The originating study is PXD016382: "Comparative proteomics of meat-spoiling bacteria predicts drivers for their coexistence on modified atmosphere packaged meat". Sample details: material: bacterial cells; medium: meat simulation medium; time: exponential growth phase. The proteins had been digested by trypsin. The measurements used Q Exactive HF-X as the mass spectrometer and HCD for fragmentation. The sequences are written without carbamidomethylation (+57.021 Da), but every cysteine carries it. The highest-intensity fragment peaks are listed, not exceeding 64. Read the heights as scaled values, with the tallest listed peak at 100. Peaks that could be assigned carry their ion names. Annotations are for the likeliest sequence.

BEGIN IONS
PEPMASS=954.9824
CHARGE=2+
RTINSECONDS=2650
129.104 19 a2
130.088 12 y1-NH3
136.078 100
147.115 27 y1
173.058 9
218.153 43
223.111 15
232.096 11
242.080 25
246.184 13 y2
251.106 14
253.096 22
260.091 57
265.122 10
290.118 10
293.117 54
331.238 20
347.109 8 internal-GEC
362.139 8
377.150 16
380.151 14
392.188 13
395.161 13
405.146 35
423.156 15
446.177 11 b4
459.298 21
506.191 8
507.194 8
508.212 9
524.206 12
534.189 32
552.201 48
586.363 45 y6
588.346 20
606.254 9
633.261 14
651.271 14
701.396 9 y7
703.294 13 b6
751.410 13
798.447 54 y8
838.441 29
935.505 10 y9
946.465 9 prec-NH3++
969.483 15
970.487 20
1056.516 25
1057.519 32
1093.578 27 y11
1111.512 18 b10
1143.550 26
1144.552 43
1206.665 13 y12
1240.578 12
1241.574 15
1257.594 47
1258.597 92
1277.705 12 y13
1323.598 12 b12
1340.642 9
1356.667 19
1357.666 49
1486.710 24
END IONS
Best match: VGECWAISAHPN(deam)GPSVVK
Reliability: 0.99
Next best: none
Formula: C84H129N23O26S; Mass error: +15.8 ppm; Share of listed intensity explained: 21%; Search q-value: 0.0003; Source protein: Mannose-6-phosphate isomerase (manA, A0AAW9JL77); Protein positions: 34-51; Order taken from the database: V1-C4, S8-A9, G13-V16